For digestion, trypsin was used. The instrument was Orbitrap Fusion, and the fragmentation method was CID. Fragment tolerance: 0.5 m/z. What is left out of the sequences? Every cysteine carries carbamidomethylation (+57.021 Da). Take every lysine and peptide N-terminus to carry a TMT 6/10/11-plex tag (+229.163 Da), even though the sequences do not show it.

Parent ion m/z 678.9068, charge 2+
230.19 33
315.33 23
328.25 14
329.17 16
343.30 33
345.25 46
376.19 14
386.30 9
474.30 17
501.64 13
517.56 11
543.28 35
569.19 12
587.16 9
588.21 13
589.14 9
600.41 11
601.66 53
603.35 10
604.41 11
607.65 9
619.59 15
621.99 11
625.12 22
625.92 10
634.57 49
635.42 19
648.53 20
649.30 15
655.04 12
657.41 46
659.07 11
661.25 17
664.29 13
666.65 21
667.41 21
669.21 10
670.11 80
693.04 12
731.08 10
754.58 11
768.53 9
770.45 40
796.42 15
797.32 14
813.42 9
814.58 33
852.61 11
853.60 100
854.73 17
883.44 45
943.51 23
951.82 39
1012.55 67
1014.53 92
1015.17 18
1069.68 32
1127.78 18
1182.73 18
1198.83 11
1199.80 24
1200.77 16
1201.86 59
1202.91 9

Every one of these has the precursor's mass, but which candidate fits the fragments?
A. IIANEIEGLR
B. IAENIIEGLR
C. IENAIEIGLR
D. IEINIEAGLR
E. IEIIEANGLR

B; IAENIIEGLR.

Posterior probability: 0.99
Interpreted peaks:
a1: 315.33
b1: 343.30
y3: 345.25
a2: 386.30
y4: 474.30
b3: 543.28
b4: 657.41
p-H2O 2+: 670.11
b5: 770.45
y7-H2O: 796.42
y7: 814.58
b6: 883.44
y8: 943.51
b7: 1012.55
y9: 1014.53
b8: 1069.68
b9: 1182.73